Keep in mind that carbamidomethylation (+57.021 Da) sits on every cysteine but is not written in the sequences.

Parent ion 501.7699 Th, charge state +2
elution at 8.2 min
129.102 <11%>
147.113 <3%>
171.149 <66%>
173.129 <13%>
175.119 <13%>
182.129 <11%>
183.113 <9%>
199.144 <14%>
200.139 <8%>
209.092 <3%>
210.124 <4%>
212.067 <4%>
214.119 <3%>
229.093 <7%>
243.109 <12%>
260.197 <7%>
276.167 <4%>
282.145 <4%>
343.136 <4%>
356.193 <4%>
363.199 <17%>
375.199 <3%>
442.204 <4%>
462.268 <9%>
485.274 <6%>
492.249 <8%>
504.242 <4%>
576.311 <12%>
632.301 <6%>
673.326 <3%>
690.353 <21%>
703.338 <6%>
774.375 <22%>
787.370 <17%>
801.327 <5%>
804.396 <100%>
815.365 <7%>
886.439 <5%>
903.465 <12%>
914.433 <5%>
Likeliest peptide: VVNNNVSTR
Chance of being right: 99%
Other possibilities: none
Modified residues: none
Theoretical neutral mass: 1001.5254 Da
Error: -0.2 ppm
Backbone bonds with an ion: 8 of 8
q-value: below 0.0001
Measured neutral mass: 1001.525 Da
Residues whose order the peaks leave open: none
Peak assignments: y1 = 175.119; y2 = 276.167; y3 = 363.199; y4 = 462.268; y5 = 576.311; y6 = 690.353; y7 = 804.396; y8 = 903.465; b2 = 199.144; y6-NH3 = 673.326; y7-NH3 = 787.370; y8-NH3 = 886.439; a2 = 171.149; VN internal = 214.119; NN internal = 229.093; NNN internal = 343.136; VNNN internal = 442.204

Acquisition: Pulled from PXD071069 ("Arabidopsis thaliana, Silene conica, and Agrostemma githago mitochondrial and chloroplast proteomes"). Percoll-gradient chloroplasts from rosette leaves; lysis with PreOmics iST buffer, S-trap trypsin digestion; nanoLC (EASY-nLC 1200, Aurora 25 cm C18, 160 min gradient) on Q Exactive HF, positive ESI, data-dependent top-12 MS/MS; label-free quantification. The proteins were cleaved with trypsin. Fragmentation by HCD; spectra measured on Q Exactive HF.